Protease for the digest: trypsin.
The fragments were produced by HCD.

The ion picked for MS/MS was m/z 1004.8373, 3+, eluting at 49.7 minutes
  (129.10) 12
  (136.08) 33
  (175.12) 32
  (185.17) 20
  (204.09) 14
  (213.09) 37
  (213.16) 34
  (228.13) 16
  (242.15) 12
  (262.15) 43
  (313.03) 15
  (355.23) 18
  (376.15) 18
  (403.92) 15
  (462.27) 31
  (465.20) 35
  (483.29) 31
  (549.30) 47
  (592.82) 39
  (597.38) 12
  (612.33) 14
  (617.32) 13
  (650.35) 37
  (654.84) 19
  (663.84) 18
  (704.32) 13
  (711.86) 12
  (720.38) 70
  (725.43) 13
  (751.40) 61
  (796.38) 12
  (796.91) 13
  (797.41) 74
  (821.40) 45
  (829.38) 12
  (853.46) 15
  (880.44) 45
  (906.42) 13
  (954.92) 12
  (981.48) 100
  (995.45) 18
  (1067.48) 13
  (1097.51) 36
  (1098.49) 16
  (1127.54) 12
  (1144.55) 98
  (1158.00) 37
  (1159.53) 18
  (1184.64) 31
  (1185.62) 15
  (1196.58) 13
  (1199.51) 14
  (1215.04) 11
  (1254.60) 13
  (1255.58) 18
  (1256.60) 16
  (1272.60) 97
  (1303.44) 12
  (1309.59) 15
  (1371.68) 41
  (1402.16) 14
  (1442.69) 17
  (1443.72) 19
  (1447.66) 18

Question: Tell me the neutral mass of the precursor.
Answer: 3011.490 Da; that is (m/z − 1.00728) times 3.

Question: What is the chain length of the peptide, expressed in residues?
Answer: 28 residues.

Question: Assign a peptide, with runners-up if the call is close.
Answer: ILQGALEQGSNSQLMAVQYTETTSSISR [99%]

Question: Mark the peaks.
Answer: 175.12 = y1, 262.15 = y2, 462.27 = y4, 549.30 = y5, 650.35 = y6, 751.40 = y7, 880.44 = y8, 981.48 = y9, 1144.55 = y10, 1272.60 = y11, 1371.68 = y12, 1442.69 = y13, 355.23 = b3, 483.29 = b5, 725.43 = b7, 853.46 = b8, 1127.54 = y10-NH3, 1254.60 = y11-H2O, 1255.58 = y11-NH3, 1256.60 = y23-H2O²⁺, 228.13 = internal VQ, 242.15 = internal LQ, 136.08 = immonium Y

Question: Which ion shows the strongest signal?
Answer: At m/z 981.48 the ion is y9, which denotes the last 9 residues (TETTSSISR), charge 1+.

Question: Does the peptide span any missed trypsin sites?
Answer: There are none.

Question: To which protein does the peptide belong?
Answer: Cyclic AMP-dependent transcription factor ATF-6 alpha (ATF6, P18850), residues 509 to 536.